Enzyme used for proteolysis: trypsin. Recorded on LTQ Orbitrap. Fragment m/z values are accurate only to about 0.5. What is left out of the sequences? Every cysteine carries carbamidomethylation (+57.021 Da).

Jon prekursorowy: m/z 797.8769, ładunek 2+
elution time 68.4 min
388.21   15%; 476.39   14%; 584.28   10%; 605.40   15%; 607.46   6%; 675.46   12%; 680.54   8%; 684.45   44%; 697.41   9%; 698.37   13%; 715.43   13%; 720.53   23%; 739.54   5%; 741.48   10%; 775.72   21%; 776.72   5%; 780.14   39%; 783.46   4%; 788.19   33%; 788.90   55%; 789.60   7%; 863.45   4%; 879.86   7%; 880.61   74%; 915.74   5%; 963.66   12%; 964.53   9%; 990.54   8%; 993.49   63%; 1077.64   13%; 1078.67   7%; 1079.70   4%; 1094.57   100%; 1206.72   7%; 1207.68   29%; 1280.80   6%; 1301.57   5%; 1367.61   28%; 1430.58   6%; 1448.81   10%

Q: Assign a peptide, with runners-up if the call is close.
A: LNCLTLCDESIEK
Estimated confidence: 99%
Other candidates: n/a

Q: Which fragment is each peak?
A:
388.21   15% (b3); 476.39   14% (y4); 584.28   10% (b5-H2O); 605.40   15% (y5); 607.46   6% (?); 675.46   12% (y11-H2O^2+); 680.54   8% (?); 684.45   44% (y11^2+); 697.41   9% (b6-H2O); 698.37   13% (b6-NH3); 715.43   13% (b6); 720.53   23% (y6); 739.54   5% (?); 741.48   10% (y12^2+); 775.72   21% (?); 776.72   5% (?); 780.14   39% (?); 783.46   4% (?); 788.19   33% (?); 788.90   55% (precursor-H2O^2+); 789.60   7% (?); 863.45   4% (y7-NH3); 879.86   7% (?); 880.61   74% (y7); 915.74   5% (?); 963.66   12% (?); 964.53   9% (?); 990.54   8% (b8); 993.49   63% (y8); 1077.64   13% (y9-NH3); 1078.67   7% (y9-NH3 isotope); 1079.70   4% (?); 1094.57   100% (y9); 1206.72   7% (b10); 1207.68   29% (y10); 1280.80   6% (?); 1301.57   5% (b11-H2O); 1367.61   28% (y11); 1430.58   6% (b12-H2O); 1448.81   10% (b12)

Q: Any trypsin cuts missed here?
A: No, none.

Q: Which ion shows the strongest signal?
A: The ion y9 accounts for m/z 1094.57: the last 9 residues (TLCDESIEK), charge 1+.

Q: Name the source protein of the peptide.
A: Protein MAK11 (MAK11, P20484), residues 346 to 358.

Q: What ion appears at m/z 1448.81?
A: Ion b12 is the peak at m/z 1448.81: the first 12 residues (LNCLTLCDESIE), charge 1+.